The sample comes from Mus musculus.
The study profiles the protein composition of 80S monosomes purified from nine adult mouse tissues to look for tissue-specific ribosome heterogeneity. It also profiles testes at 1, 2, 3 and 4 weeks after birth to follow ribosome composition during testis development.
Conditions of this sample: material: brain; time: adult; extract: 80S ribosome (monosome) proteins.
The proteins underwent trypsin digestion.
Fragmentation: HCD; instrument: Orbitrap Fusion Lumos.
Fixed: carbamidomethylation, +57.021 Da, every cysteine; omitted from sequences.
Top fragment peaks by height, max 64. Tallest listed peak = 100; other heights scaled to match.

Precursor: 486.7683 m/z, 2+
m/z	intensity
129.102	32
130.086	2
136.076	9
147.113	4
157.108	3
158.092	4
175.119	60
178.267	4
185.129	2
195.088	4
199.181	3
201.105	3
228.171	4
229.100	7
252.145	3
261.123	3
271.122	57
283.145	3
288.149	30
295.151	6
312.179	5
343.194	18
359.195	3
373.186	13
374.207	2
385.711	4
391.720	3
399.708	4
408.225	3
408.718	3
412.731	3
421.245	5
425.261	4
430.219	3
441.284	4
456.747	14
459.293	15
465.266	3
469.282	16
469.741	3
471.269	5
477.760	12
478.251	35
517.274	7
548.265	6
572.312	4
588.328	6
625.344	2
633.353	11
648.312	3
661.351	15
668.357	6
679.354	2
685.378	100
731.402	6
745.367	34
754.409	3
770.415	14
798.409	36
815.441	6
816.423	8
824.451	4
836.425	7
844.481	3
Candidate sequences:
#1 MRPYIHR (prob. 0.90)
Chemical formula: C43H69N15O9S; Theoretical neutral mass: 971.5123 Da; Error: +10.0 ppm; Explained intensity: 65%; Bond coverage: 6 of 6; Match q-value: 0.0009; Source protein: Tenascin-R (Tnr, Q8BYI9); Residues: 1340-1346; Species: Mus musculus; Precursor neutral mass: 971.522 Da; Stretches of unproven order: none
Assigned peaks: y1 = 175.12, y2 = 312.18, y3 = 425.26, y4 = 588.33, y5 = 685.38, y5++ = 343.19, y6++ = 421.25, b2 = 288.15, b4 = 548.27, b5 = 661.35, b6 = 798.41, b6++ = 399.71, y1-H2O = 157.11, y1-NH3 = 158.09, y2-NH3 = 295.15, y5-NH3 = 668.36, y6-NH3 = 824.45, y6-NH3++ = 412.73, b2-NH3 = 271.12, a5 = 633.35, a6 = 770.42, parent-H2O++ = 477.76, parent-NH3++ = 478.25, int(PY) = 261.12, int(PYI) = 374.21, Y immonium = 136.08